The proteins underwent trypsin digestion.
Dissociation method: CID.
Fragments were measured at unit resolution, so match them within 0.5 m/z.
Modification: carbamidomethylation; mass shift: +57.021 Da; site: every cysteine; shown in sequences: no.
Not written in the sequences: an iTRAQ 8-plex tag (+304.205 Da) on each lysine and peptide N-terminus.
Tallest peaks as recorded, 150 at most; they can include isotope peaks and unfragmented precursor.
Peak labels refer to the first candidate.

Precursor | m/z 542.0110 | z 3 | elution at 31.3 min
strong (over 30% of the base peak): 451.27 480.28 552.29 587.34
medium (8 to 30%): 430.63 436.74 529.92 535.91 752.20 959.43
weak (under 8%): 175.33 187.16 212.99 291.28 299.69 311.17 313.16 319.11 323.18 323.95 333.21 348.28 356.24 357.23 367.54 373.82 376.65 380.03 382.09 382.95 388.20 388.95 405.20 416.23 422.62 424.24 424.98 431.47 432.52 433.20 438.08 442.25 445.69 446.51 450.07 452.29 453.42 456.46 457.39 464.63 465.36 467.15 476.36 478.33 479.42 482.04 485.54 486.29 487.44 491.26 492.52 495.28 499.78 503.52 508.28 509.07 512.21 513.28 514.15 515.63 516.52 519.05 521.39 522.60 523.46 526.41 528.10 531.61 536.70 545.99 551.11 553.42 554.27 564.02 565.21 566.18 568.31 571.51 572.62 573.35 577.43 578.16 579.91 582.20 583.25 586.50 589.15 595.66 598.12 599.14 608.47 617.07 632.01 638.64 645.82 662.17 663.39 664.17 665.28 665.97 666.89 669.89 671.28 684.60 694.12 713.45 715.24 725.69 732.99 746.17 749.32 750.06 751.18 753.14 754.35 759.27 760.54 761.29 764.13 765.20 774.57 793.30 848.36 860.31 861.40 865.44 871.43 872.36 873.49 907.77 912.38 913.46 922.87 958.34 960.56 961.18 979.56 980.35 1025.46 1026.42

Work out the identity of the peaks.
333.21 -> y3^2, 373.82 -> y4-H2O^2, 382.95 -> y4^2, 430.63 -> b5^2, 451.27 -> y1, 452.29 -> y1+i, 480.28 -> b6^2, 535.91 -> parent-H2O^3, 552.29 -> y2, 553.42 -> y2+i, 587.34 -> b8^2, 665.28 -> y3, 860.31 -> b5, 861.40 -> b5+i, 959.43 -> b6, 960.56 -> b6+i

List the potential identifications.
LDEVVVITK 0.99

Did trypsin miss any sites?
No.

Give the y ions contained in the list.
y1, y2, y3 and y4.